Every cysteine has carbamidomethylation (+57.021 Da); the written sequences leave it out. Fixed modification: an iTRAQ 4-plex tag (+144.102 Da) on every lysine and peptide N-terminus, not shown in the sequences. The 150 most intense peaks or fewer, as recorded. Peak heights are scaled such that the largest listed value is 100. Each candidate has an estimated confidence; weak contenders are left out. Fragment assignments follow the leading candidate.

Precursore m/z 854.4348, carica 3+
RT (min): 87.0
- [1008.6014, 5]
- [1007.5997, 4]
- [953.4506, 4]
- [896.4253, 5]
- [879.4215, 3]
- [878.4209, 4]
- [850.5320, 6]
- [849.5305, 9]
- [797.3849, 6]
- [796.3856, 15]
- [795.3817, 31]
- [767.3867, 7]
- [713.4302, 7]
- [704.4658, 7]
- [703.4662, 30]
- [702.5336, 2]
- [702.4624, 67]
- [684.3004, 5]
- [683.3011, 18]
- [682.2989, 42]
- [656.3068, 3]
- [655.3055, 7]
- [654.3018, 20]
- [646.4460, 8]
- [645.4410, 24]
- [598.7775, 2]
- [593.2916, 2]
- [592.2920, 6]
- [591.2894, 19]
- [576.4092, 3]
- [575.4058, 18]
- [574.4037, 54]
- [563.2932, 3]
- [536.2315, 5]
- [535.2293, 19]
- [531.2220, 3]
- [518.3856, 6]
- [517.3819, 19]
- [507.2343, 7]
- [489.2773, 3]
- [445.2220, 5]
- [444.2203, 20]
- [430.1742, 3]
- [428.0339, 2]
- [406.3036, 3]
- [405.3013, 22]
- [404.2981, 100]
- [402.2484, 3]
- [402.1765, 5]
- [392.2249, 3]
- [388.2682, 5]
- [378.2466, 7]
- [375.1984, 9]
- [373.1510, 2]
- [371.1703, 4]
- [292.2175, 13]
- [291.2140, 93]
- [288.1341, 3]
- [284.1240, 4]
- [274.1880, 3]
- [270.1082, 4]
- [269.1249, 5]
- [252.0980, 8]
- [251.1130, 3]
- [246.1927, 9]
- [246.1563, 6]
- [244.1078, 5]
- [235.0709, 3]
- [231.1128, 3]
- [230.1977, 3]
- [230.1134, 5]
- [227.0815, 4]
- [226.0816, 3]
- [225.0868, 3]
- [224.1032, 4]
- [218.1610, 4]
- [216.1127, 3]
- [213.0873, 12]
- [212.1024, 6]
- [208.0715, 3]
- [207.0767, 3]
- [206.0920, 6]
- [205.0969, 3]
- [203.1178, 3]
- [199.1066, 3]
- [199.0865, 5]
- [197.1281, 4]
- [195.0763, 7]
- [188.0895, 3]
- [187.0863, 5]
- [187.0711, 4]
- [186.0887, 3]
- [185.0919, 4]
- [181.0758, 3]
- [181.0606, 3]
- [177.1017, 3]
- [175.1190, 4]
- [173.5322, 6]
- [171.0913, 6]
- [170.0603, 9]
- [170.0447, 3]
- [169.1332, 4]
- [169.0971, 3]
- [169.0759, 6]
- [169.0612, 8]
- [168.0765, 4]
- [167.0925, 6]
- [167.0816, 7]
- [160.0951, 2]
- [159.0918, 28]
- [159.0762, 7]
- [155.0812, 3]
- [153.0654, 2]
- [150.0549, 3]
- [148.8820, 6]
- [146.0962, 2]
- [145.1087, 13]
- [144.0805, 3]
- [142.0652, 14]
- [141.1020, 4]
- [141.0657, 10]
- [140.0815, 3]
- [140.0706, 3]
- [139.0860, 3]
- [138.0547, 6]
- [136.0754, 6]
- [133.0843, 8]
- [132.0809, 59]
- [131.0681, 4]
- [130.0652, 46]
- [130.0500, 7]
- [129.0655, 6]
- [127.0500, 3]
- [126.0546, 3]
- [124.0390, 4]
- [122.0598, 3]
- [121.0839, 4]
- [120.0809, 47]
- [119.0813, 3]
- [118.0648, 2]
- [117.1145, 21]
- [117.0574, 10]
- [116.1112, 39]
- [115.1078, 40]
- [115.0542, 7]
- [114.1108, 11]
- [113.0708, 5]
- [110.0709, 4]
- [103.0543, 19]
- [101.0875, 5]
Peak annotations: tag reporter = 114.1108; tag reporter = 115.1078; tag reporter = 116.1112; tag reporter = 117.1145; immonium F = 120.0809; immonium F M+1 = 121.0839; GA internal = 129.0655; TG-18 internal = 141.0657; cleaved tag = 145.1087; TG internal = 159.0762; immonium W = 159.0918; immonium W M+1 = 160.0951; GE-18 internal = 169.0612; FG-28 internal = 177.1017; QG internal = 186.0887; GE internal = 187.0711; FG internal = 205.0969; TQ-18 internal = 212.1024; GW-28 internal = 216.1127; a1 = 218.1610; TQ internal = 230.1134; GW internal = 244.1078; b1 = 246.1563; y1-17 = 274.1880; y1 = 291.2140; y1 M+1 = 292.2175; WGE internal = 373.1510; b2 = 375.1984; TGWG internal = 402.1765; y2 = 404.2981; y2 M+1 = 405.3013; y2 M+2 = 406.3036; GWGE internal = 430.1742; a3 = 507.2343; y3 = 517.3819; y3 M+1 = 518.3856; b3 = 535.2293; b3 M+1 = 536.2315; y4 = 574.4037; y4 M+1 = 575.4058; y4 M+2 = 576.4092; y5 = 645.4410; y5 M+1 = 646.4460; a4 = 654.3018; a4 M+1 = 655.3055; a4 M+2 = 656.3068; b4 = 682.2989; b4 M+1 = 683.3011; b4 M+2 = 684.3004; y6 = 702.4624; y6 M+1 = 703.4662; y6 M+2 = 704.4658; a5 = 767.3867; b5 = 795.3817; b5 M+1 = 796.3856; b5 M+2 = 797.3849; y7 = 849.5305; y7 M+1 = 850.5320; b6-18 = 878.4209; b6-18 M+1 = 879.4215; b6 = 896.4253; b7 = 953.4506; y9 = 1007.5997; y9 M+1 = 1008.6014
Putative peptide: TECFITGWGETQGTFGAGLLK
Estimated confidence: 99%
Error: -1.9 ppm; Intensity explained: 65%; From protein: Plasminogen (PLG, P00747); Position in protein: 697-717; Taxon: Homo sapiens; Precursor neutral mass: 2560.283 Da; Order not shown by the fragments: W8-Q12, G13-T14

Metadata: Sample species: Homo sapiens. Experimental condition: material: brain vessel tissue; groups in itraq mix: control and three intracranial aneurysm subgroups (pooled). Protease: trypsin. MS instrument: LTQ Orbitrap | fragmentation: HCD.